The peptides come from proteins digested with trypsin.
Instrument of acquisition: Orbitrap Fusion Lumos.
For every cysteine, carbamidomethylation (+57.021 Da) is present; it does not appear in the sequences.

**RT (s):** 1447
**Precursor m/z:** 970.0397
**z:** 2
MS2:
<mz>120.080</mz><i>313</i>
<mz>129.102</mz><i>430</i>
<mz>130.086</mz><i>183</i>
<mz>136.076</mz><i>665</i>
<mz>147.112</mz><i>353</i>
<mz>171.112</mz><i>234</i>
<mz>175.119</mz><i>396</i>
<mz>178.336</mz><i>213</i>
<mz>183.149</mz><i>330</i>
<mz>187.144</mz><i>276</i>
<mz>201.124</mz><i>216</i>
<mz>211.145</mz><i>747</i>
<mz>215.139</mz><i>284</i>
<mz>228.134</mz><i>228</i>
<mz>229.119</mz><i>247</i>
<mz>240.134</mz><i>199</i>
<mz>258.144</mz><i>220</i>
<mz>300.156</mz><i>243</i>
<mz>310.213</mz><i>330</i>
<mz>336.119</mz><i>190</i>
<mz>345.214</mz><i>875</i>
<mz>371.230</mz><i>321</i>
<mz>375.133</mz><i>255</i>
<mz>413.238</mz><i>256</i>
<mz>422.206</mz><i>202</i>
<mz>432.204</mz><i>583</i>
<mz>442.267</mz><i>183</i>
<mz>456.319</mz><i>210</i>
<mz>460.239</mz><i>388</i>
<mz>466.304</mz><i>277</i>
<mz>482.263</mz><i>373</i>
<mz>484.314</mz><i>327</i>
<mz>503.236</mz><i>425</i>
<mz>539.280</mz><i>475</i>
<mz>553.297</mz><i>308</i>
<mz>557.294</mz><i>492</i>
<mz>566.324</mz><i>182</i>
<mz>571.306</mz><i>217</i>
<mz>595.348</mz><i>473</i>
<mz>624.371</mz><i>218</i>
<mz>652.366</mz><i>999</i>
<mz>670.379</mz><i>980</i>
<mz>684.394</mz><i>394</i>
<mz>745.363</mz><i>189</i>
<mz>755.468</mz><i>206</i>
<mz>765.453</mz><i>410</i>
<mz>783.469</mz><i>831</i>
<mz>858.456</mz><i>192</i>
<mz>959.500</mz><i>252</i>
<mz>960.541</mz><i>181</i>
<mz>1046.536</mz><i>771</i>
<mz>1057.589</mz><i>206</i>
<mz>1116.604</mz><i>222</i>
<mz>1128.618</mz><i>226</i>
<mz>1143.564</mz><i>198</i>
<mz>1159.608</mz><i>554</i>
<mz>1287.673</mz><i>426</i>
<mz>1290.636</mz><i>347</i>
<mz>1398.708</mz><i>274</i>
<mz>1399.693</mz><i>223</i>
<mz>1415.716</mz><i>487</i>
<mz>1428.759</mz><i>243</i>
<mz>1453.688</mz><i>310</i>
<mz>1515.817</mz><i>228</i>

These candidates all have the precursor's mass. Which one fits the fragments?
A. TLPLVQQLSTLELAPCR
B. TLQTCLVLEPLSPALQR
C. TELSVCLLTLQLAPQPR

Option A.

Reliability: 0.99
Matched peaks: 175.119 = y1, 187.144 = a2, 215.139 = b2, 310.213 = int. PLV, 432.204 = y3, 503.236 = y4, 571.306 = y10-H2O^2, 745.363 = y6, 858.456 = y7, 959.500 = y8, 1046.536 = y9, 1159.608 = y10, 1287.673 = y11, 1398.708 = y12-NH3, 1415.716 = y12